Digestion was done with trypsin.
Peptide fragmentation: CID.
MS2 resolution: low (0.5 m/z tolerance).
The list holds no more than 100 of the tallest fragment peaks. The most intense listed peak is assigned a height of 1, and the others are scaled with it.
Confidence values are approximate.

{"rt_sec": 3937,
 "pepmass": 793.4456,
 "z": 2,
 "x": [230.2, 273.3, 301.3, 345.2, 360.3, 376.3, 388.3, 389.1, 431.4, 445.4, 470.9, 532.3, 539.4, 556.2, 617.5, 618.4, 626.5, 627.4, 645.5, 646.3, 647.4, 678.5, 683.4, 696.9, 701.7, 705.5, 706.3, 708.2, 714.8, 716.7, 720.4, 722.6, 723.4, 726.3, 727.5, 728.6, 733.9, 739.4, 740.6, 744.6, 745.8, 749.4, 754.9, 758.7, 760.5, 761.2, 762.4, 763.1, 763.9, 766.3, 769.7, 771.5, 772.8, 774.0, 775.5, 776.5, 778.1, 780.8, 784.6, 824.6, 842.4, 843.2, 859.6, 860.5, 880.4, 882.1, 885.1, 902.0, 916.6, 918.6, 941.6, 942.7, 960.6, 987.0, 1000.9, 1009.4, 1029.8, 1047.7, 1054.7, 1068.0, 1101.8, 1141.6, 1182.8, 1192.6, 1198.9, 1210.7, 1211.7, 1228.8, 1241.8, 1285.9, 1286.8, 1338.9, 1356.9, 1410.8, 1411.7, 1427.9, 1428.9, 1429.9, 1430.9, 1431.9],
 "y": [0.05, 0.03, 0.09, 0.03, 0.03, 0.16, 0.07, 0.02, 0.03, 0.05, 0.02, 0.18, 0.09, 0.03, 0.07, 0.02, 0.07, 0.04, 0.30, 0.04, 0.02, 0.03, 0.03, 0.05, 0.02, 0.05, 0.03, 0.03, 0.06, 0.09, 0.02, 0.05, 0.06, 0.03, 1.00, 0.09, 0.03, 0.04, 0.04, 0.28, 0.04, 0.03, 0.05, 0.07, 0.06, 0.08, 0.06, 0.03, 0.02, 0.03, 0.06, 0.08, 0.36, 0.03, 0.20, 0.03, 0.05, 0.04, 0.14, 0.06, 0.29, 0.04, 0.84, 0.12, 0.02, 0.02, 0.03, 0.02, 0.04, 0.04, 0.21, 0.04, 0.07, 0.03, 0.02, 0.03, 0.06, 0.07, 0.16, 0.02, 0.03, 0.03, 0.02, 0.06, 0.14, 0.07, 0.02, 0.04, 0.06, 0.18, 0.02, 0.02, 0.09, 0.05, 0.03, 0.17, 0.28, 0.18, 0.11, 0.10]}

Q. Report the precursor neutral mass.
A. 1584.877 Da. Working: subtract the proton mass 1.00728 from the m/z, then multiply by 2.

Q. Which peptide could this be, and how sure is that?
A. [TMT6plex]-ASGSLVDTSYK[TMT6plex] [99%]

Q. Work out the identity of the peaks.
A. 273.3 is a1, 301.3 is b1, 360.3 is a2, 376.3 is y1, 388.3 is b2, 389.1 is b2 isotope, 445.4 is b3, 532.3 is b4, 539.4 is y2, 626.5 is y3, 645.5 is b5, 727.5 is y4, 728.6 is y4 isotope, 744.6 is b6, 784.6 is p-H2O++, 824.6 is y5-H2O, 842.4 is y5, 859.6 is b7, 860.5 is b7 isotope, 941.6 is y6, 942.7 is y6 isotope, 960.6 is b8, 1047.7 is b9, 1054.7 is y7, 1141.6 is y8, 1192.6 is b10-H2O, 1198.9 is y9, 1210.7 is b10, 1211.7 is b10 isotope, 1285.9 is y10, 1286.8 is y10 isotope